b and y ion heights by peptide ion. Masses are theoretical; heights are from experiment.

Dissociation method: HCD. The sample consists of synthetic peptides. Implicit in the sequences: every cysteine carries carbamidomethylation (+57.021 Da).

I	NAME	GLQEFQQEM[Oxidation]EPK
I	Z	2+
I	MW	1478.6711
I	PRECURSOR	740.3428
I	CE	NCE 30
# M/Z, Relative, Annotation
147.113, 50, y1
171.113, 420, b2
244.166, 690, y2
299.171, 590, b3
373.208, 90, y3
428.214, 290, b4
520.244, 320, y4
526.740, 50, y8^2
575.282, 150, b5
649.286, 420, y5
655.290, 90, y10^2
777.345, 580, y6
905.403, 590, y7
1052.472, 1000, y8
1181.514, 830, y9
1236.520, 40, b10

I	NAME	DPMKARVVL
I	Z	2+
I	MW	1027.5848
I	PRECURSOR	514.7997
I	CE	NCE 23
# M/Z, Relative, Annotation
132.102, 20, y1
213.087, 20, b2
344.127, 20, b3
399.718, 20, b7^2
408.760, 70, y7^2
449.252, 220, b8^2
457.286, 1000, y8^2
472.222, 20, b4
557.377, 90, y5
685.472, 90, y6
798.429, 20, b7
816.512, 40, y7
897.497, 10, b8

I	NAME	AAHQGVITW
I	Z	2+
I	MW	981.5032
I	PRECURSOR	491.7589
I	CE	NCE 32
# M/Z, Relative, Annotation
205.097, 790, y1
280.140, 260, b3
306.145, 720, y2
389.714, 50, b8^2
408.199, 220, b4
465.220, 330, b5
564.289, 1000, b6
677.373, 460, b7
778.421, 140, b8

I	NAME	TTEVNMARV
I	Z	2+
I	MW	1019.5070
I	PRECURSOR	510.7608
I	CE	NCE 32
# M/Z, Relative, Annotation
203.103, 310, b2
274.187, 50, y2
332.145, 110, b3
345.224, 140, y3
431.214, 10, b4
476.265, 170, y4
590.308, 760, y5
689.376, 670, y6
818.419, 1000, y7
919.467, 80, y8

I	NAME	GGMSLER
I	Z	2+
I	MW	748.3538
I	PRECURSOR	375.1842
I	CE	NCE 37
# M/Z, Relative, Annotation
115.050, 110, b2
175.119, 970, y1
246.091, 20, b3
304.162, 220, y2
417.246, 230, y3
504.278, 1000, y4
635.318, 90, y5

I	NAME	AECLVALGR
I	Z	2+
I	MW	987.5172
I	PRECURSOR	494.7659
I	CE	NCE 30
# M/Z, Relative, Annotation
175.119, 50, y1
201.087, 270, b2
232.140, 150, y2
345.224, 150, y3
361.118, 400, b3
394.726, 140, y7^2
416.262, 760, y4
459.247, 20, y8^2
474.202, 70, b4
515.330, 1000, y5
573.270, 30, b5
628.414, 590, y6
644.307, 10, b6
788.445, 800, y7
917.487, 20, y8

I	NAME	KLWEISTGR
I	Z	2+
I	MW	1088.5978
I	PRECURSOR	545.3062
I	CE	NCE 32
# M/Z, Relative, Annotation
175.119, 150, y1
242.186, 90, b2
333.188, 20, y3
420.220, 150, y4
424.717, 10, y7^2
428.266, 40, b3
533.304, 250, y5
557.308, 30, b4
662.347, 360, y6
670.392, 20, b5
848.426, 1000, y7
915.493, 30, b8
961.510, 420, y8